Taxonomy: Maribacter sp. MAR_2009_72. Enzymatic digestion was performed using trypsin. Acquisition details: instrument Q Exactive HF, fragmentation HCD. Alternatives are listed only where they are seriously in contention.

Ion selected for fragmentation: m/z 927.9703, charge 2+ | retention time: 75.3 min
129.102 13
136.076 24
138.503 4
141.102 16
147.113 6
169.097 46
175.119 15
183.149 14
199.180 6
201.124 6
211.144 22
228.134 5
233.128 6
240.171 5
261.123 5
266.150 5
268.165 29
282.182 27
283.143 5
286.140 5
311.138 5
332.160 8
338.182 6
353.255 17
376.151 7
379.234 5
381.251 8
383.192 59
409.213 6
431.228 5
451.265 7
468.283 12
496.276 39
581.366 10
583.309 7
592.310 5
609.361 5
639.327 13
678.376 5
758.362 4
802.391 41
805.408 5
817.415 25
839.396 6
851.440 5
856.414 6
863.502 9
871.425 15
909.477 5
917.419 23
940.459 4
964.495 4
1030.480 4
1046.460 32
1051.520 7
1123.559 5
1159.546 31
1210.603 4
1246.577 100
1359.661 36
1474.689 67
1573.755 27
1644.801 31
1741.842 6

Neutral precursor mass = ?
The calculation (m/z − 1.00728) × 2 returns 1853.926 Da.

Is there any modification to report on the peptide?
No, there is none to report.

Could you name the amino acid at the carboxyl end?
R (arginine).

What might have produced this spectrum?
IPAVDISLEDYGMLYR - 0.99

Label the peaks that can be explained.
175.119  y1
338.182  y2
451.265  y3
639.327  y5
802.391  y6
917.419  y7
1046.460  y8
1159.546  y9
1246.577  y10
1359.661  y11
1474.689  y12
1573.755  y13
1644.801  y14
1741.842  y15
871.425  y15²⁺
211.144  b2
282.182  b3
381.251  b4
496.276  b5
609.361  b6
678.376  b7-H2O
183.149  a2
353.255  a4
468.283  a5
581.366  a6
141.102  int. PA-CO
169.097  int. PA
201.124  int. IS
268.165  int. PAV
286.140  int. AVD
383.192  int. PAVD
583.309  int. PAVDIS
136.076  imm Y

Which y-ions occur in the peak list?
y1, y2, y3, y5, y6, y7, y8, y9, y10, y11, y12, y13, y14 and y15.

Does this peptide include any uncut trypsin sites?
None.

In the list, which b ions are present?
b2, b3, b4, b5 and b6.

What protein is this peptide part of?
Carboxypeptidase Q (SAMN05192545_3094, A0ABY0UVB2, Maribacter dokdonensis), residues 236 to 251 (other genes whose proteins hold it: 1).